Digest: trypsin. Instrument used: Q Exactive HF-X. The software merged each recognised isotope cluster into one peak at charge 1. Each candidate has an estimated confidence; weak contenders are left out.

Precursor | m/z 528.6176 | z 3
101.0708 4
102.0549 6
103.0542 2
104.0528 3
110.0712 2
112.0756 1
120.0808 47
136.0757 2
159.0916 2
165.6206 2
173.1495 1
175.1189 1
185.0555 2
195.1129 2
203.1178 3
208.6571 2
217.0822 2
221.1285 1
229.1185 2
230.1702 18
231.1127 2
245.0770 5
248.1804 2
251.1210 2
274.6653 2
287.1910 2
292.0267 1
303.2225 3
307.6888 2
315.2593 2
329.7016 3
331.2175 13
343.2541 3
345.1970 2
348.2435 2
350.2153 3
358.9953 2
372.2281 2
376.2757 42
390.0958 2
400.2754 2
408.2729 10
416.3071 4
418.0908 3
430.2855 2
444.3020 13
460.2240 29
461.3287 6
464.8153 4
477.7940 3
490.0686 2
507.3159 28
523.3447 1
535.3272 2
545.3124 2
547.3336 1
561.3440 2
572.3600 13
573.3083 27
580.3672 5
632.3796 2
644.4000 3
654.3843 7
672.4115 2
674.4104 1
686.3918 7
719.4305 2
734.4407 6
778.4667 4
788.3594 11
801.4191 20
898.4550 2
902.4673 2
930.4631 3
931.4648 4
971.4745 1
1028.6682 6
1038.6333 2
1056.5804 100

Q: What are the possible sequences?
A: (+229.16)-DDLIDEFMK(+229.16)
Confidence in the match: 99%

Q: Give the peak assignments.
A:
immonium E	102.05
immonium M	104.05
immonium F	120.08
internal-DE-CO	217.08
internal-DL	229.12
cleaved tag	230.17
internal-DE	245.08
b1+	345.20
y1+	376.28
b2+	460.22
y2+	507.32
a3+	545.31
b3+	573.31
y3+	654.38
b4+	686.39
b5+	801.42
y5+	898.46
a6+	902.47
b6+	930.46